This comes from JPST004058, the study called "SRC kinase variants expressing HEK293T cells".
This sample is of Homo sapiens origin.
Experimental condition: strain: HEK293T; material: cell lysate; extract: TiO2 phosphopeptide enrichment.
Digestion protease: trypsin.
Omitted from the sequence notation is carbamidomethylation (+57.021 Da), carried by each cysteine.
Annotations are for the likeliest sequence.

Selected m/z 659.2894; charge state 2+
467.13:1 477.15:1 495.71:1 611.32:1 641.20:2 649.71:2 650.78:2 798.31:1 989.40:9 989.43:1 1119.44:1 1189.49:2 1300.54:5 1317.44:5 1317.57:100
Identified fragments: precursor-NH3²⁺ = 650.78, b6 = 798.31, y8 = 989.40, y10 = 1189.49, precursor = 1317.57
Putative peptide: KAEPY(+79.97)ETSQGK
Confidence: fairly confident, 85%
Modified residues: phosphorylation on Y5 | Formula: C53H85N14O23P | Calculated mass: 1316.5650 Da | Mass error: -0.5 ppm | Intensity explained: 85% | Bond coverage: 3 of 10 | Protein match: Serine/threonine-protein kinase tousled-like 2 (TLK2, Q86UE8) | Species: Homo sapiens | Order not fixed by the main ion series: A2-E3, P4-E6, T7-K11